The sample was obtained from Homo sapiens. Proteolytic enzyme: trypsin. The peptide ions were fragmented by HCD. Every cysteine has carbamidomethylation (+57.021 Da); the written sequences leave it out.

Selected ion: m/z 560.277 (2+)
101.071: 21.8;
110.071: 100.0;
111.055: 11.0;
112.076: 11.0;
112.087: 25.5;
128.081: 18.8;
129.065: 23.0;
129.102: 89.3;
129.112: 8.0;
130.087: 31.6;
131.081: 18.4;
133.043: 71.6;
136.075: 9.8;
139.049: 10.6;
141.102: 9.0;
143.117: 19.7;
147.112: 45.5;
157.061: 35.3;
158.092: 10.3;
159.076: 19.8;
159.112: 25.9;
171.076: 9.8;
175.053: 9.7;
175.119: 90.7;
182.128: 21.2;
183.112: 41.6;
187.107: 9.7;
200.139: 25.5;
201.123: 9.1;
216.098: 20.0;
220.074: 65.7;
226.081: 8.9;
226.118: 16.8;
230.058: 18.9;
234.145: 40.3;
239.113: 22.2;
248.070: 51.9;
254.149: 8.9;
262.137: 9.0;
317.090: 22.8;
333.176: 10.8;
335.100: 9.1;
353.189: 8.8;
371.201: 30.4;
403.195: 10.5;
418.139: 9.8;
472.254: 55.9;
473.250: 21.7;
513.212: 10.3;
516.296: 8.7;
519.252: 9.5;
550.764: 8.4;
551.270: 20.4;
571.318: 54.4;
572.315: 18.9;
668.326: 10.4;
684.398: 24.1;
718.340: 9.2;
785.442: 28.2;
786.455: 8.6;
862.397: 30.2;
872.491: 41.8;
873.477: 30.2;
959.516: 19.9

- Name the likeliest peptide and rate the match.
  CSSTLVTHSK (99%)

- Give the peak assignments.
  147.11 = y1; 234.15 = y2; 371.20 = y3; 472.25 = y4; 571.32 = y5; 684.40 = y6; 785.44 = y7; 872.49 = y8; 959.52 = y9; 248.07 = b2; 335.10 = b3; 129.10 = y1-H2O; 130.09 = y1-NH3; 353.19 = y3-H2O; 230.06 = b2-H2O; 317.09 = b3-H2O; 418.14 = b4-H2O; 133.04 = a1; 220.07 = a2; 551.27 = prec-H2O++; 183.11 = int(VT-H2O); 201.12 = int(VT); 239.11 = int(TH); 110.07 = immonium H